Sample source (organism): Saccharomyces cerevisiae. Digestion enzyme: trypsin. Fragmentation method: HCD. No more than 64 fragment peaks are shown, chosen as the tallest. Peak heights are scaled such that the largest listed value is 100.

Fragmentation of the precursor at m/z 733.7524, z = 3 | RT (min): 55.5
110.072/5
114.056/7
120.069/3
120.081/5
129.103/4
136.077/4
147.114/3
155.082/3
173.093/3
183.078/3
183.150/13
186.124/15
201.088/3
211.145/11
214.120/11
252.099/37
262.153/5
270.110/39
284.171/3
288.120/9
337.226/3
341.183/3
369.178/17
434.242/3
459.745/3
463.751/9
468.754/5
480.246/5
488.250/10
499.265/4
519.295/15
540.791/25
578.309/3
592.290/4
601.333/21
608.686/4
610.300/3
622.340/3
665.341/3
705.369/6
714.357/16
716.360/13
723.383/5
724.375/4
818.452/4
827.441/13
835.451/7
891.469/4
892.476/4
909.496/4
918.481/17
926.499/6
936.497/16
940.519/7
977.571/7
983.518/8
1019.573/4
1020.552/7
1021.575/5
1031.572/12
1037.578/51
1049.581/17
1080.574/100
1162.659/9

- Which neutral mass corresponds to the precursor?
  2198.235 Da, obtained as 3 × (m/z − 1.00728).

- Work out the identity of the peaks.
  147.114 is y1 +K, 284.171 is y2 +H, 499.265 is y4 +TN, 714.357 is y6 +SQ, 827.441 is y7 +I, 940.519 is y8 +L, 1037.578 is y9 +P, 519.295 is y9^2, 214.120 is b2 +NV, 578.309 is b6, 665.341 is b7 +S, 835.451 is b9 +GI, 936.497 is b10 +T, 468.754 is b10^2, 1049.581 is b11 +I, 1162.659 is b12 +I, 129.103 is y1-H2O, 610.300 is y5-NH3, 1019.573 is y9-H2O, 1020.552 is y9-NH3, 918.481 is b10-H2O, 459.745 is b10-H2O^2, 1031.572 is b11-H2O, 186.124 is a2, 110.072 is imm H

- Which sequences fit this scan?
  NVIGGHSGITIIPLISQTNHK 0.99

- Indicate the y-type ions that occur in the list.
  y1, y2, y4, y6, y7, y8 and y9.

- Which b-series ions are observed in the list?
  b2, b6, b7, b9, b10, b11 and b12.

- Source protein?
  Malate dehydrogenase, mitochondrial (MDH1, P17505), residues 190 to 210.

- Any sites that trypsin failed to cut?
  None.